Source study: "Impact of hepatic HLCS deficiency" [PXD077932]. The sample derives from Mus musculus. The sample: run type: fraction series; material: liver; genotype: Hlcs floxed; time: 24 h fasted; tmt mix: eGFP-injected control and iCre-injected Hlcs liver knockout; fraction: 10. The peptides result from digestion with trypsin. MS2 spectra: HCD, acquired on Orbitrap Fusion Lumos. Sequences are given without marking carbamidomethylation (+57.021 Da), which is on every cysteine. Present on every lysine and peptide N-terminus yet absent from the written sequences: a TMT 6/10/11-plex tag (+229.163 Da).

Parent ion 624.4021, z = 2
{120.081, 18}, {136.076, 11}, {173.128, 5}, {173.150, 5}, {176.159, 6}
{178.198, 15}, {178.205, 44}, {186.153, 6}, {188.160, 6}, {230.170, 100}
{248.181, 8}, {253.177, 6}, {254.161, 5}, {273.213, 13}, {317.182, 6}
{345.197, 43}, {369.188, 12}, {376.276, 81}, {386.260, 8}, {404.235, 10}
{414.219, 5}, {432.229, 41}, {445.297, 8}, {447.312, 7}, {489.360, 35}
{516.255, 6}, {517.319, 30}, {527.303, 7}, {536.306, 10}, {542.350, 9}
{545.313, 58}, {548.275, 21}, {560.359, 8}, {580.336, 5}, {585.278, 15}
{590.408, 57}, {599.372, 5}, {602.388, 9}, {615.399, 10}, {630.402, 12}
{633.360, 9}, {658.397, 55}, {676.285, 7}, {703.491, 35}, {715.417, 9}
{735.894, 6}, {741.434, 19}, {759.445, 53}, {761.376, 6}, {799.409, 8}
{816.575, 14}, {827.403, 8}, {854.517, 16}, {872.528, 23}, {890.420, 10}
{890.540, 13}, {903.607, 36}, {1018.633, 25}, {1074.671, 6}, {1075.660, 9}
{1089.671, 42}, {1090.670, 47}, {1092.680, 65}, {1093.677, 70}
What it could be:
* DSLLTLK | 99%
Molecular formula: C51[13C]8H104N10[15N]2O16
Precursor mass error: -0.5 ppm
Matched intensity: 54%
Cleavages seen: 6 of 6
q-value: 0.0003
Protein match: Intersectin-1 (Itsn1, Q9Z0R4)
Organism: Mus musculus
Observed mass: 1246.790 Da
What each peak is: 230.170 cleaved tag, 376.276 y1+, 545.313 b3+, 590.408 y3+, 658.397 b4+, 759.445 b5+, 345.197 b1+, 432.229 b2+, 903.607 y6+, 489.360 y2+, 703.491 y4+, 517.319 a3+, 872.528 b6+, 741.434 b5-H2O+, 854.517 b6-H2O+, 816.575 y5+, 630.402 a4+, 615.399 p-H2O++, 404.235 a2+, 527.303 b3-H2O+, 414.219 b2-H2O+